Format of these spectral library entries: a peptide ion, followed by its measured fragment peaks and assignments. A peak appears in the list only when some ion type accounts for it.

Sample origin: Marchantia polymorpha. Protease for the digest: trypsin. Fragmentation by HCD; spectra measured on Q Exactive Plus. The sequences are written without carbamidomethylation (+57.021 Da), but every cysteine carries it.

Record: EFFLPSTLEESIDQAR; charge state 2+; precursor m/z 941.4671
(120.080,3042) (immonium F)
(157.097,132) (internal PS-28)
(175.118,288) (y1)
(185.092,202) (internal PS)
(233.163,389) (internal FL-28)
(243.133,122) (internal LE)
(246.157,169) (y2)
(249.122,931) (a2)
(259.106,385) (b2-18)
(261.158,164) (internal FL)
(268.129,170) (internal PST-18)
(277.117,4250) (b2)
(286.139,176) (internal PST)
(295.143,180) (internal FF)
(374.213,766) (y3)
(399.225,137) (internal LPST)
(406.174,1322) (b3-18)
(424.184,3628) (b3)
(489.237,322) (y4)
(509.271,288) (a4)
(519.260,193) (b4-18)
(528.262,263) (internal PSTLE)
(537.267,270) (b4)
(602.324,168) (y5)
(657.310,189) (internal PSTLEE)
(664.328,179) (y12-18^2)
(673.330,2368) (y12^2)
(689.351,592) (y6)
(729.872,720) (y13^2)
(818.396,587) (y7)
(947.438,918) (y8)
(1060.517,688) (y9)
(1161.562,523) (y10)
(1248.601,651) (y11)
(1327.646,367) (y12-18)
(1345.652,10000) (y12)
(1458.738,495) (y13)
(1605.799,255) (y14)
ID confidence: 99%

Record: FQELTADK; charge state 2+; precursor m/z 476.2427
(101.071,465) (immonium Q)
(120.081,10000) (immonium F)
(129.102,1066) (y1-18)
(130.086,512) (y1-17)
(145.097,810) (internal TA-28)
(147.113,1393) (y1)
(173.092,469) (internal TA)
(197.129,178) (internal LT-18)
(215.139,570) (internal LT)
(225.123,151) (internal EL-18)
(243.134,404) (internal EL)
(244.129,166) (y2-18)
(259.108,594) (b2-17)
(262.139,823) (y2)
(276.134,1130) (b2)
(288.119,238) (internal TAD)
(330.165,148) (y6-17^2)
(333.176,616) (y3)
(393.703,559) (y7-18^2)
(405.178,246) (b3)
(434.224,984) (y4)
(547.309,781) (y5)
(658.340,522) (y6-18)
(676.350,2463) (y6)
(690.340,1069) (b6)
(787.380,1545) (y7-17)
(804.409,580) (y7)
(805.367,586) (b7)
ID confidence: 99%